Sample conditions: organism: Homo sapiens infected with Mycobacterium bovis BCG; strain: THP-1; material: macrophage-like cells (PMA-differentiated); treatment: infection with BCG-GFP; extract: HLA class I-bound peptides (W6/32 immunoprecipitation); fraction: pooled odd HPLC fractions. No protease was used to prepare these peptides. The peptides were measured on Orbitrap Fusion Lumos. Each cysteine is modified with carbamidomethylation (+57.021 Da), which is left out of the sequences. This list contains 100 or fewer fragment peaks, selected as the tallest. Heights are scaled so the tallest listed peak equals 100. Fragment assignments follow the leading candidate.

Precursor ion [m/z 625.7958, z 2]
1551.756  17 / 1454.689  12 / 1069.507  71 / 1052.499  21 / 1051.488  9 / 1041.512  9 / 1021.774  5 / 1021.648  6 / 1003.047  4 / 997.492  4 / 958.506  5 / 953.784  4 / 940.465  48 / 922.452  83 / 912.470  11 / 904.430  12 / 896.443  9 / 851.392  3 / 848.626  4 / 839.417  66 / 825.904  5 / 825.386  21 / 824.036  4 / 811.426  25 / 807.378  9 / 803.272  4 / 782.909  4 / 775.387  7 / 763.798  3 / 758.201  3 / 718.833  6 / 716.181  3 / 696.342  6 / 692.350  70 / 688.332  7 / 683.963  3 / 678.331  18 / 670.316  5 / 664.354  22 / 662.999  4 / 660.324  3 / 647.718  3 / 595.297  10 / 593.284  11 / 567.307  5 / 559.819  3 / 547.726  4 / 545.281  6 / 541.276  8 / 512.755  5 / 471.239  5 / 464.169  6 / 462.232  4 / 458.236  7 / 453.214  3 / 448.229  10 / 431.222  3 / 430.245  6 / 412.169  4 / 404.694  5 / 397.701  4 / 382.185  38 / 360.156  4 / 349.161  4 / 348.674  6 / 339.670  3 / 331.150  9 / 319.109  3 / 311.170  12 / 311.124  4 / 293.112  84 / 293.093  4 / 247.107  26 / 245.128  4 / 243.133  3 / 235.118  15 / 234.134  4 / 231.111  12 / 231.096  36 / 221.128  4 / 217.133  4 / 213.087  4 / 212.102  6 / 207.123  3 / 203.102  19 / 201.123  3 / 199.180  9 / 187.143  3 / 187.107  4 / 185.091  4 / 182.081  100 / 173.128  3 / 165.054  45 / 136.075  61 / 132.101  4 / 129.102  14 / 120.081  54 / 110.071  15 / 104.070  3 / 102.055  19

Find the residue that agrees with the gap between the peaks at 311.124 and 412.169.
The gap equals 101.045 and corresponds to threonine (T), which has a residue mass of 101.048.

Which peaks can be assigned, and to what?
102.055 (immonium E) | 110.071 (immonium H) | 120.081 (immonium F) | 136.075 (immonium Y) | 182.081 (y1) | 203.102 (internal TE-28) | 207.123 (internal PH-28) | 212.102 (internal PN) | 213.087 (internal TE-18) | 217.133 (a2) | 231.096 (internal TE) | 235.118 (internal PH) | 245.128 (b2) | 293.112 (y2-18) | 311.124 (y2) | 311.170 (internal PNV) | 349.161 (internal HPN) | 382.185 (b3) | 412.169 (y3) | 448.229 (internal HPNV) | 458.236 (internal PNVF) | 462.232 (internal NVFT) | 545.281 (internal PHPNV) | 593.284 (b5) | 664.354 (a6) | 688.332 (internal PNVFTE) | 692.350 (b6) | 811.426 (a7) | 839.417 (b7) | 851.392 (y7-18) | 912.470 (a8) | 922.452 (b8-18) | 940.465 (b8) | 1041.512 (a9) | 1051.488 (b9-18) | 1069.507 (b9)

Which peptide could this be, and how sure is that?
FPHPNVFTEY, near certain

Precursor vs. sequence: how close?
Calculated m/z 625.7957 implies an error of +0.2 ppm.

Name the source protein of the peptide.
Epoxide hydrolase 4 (EPHX4, Q8IUS5, Homo sapiens), residues 194 to 203.

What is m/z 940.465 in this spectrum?
Identity of m/z 940.465: b8 - the first 8 residues (FPHPNVFT), charge 1+.